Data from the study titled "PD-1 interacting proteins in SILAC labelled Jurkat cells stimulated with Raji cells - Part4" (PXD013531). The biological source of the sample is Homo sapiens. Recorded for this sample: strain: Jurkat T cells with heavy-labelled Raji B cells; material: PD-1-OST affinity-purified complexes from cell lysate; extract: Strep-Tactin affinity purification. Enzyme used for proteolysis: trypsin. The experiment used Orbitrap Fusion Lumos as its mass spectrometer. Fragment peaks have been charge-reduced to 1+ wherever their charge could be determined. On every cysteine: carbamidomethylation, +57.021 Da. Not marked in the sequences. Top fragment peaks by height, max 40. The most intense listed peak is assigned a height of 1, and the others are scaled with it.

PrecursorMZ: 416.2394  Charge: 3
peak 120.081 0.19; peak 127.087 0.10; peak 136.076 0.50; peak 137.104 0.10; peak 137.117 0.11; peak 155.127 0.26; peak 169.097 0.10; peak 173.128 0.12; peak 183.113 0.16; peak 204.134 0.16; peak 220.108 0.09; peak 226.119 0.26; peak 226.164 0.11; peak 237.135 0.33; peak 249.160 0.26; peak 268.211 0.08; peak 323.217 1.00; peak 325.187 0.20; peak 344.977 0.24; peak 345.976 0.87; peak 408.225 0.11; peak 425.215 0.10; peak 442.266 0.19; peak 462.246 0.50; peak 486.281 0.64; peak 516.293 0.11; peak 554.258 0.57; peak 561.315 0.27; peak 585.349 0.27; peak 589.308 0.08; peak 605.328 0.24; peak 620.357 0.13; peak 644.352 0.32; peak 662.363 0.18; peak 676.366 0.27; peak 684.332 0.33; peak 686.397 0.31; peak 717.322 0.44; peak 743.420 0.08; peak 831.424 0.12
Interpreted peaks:
mz,ion
136.076,imm Y
137.117,y(1)-H2O+
155.127,y(1)+
169.097,internal-PA
226.119,internal-PQ
226.164,y(2)+
237.135,b(2)+
323.217,y(3)+
325.187,internal-PQV
462.246,b(4)+
486.281,y(4)+
561.315,b(5)+
585.349,y(5)+
644.352,b(6)-H2O+
662.363,b(6)+
686.397,y(6)+
743.420,b(7)-H2O+
Suggested sequence: VHPQVTVYPAK(+8) (confidence 99%)
Modifications: a heavy SILAC label on K11
Calculated monoisotopic mass: 1245.6961 Da
Precursor mass error: +0.2 ppm
Explained intensity: 52%
Cleavages seen: 8 of 10
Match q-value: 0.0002
Source protein: HLA class II histocompatibility antigen, DR beta 3 chain (HLA-DRB3, P79483)
Species: Homo sapiens